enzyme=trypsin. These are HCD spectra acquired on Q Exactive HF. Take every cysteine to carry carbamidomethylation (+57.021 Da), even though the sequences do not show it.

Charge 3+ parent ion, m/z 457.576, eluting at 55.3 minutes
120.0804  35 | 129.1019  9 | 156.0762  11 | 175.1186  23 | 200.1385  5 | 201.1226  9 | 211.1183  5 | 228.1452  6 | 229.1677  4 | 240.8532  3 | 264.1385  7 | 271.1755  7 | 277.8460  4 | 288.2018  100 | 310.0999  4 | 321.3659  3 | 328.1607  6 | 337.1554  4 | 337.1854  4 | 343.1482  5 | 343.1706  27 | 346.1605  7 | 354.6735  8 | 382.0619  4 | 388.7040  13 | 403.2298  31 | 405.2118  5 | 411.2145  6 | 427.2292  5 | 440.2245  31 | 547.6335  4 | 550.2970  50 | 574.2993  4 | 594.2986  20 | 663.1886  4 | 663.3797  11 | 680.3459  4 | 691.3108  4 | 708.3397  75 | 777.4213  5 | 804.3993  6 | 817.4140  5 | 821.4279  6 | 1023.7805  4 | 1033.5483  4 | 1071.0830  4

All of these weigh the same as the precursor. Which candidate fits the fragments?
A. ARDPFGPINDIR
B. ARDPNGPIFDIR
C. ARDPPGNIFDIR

C
Counting the matched b and y ions gives 6 for A, 12 for B and 14 for C.

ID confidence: secure, 99%
Assigned peaks:
| m/z | ion |
|---|---|
| 175.12 | y1 |
| 288.20 | y2 |
| 403.23 | y3 |
| 550.30 | y4 |
| 663.38 | y5 |
| 777.42 | y6 |
| 228.15 | b2 |
| 343.17 | b3 |
| 440.22 | b4 |
| 594.30 | b6 |
| 708.34 | b7 |
| 354.67 | b7^2+ |
| 821.43 | b8 |
| 411.21 | b8^2+ |
| 271.18 | y2-NH3 |
| 817.41 | y7-NH3 |
| 211.12 | b2-NH3 |
| 691.31 | b7-NH3 |
| 346.16 | b7-NH3^2+ |
| 804.40 | b8-NH3 |
| 680.35 | a7 |
| 120.08 | F immonium |